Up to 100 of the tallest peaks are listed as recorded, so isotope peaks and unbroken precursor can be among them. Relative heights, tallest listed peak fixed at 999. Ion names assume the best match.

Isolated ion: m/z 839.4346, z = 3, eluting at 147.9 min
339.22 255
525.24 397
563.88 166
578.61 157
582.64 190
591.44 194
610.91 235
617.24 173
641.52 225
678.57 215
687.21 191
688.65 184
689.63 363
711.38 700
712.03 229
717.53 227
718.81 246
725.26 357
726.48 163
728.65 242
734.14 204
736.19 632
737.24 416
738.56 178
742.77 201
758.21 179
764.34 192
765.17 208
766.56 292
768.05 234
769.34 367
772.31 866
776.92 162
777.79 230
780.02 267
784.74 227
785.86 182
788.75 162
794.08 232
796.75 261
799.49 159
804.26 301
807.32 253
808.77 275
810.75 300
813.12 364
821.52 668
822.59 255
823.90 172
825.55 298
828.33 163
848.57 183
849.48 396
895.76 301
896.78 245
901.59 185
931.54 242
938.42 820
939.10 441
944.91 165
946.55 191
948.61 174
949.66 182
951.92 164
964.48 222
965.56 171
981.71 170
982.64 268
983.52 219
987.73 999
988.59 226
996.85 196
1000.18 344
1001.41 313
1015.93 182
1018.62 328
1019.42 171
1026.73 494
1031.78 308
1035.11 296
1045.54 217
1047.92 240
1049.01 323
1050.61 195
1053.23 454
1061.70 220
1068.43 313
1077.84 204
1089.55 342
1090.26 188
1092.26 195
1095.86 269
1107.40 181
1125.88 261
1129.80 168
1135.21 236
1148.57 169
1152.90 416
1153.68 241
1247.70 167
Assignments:
339.22: y3
525.24: y4
641.52: b6
725.26: y6
768.05: b13^2+
901.59: b8
938.42: y15^2+
982.64: y8
996.85: b17^2+
1061.70: y17^2+
1089.55: b18^2+
Best candidate: AIPIFVFLNDQFEQETVWGPR[+10.0083] (confidence 0.99)
Intensity explained: 13%
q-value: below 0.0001
Residues whose order the peaks leave open: A1-I4, F5-V6, F7-L8, N9-E13, Q14-E15, T16-V17, G19-R21

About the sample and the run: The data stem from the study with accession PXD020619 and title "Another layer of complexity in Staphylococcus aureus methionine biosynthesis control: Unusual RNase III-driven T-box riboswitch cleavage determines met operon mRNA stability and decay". This sample is of Staphylococcus aureus subsp. aureus str. Newman origin. Protease for the digest: trypsin. Peptides were fragmented with CID. Expect fragment mass errors of up to 0.5 m/z.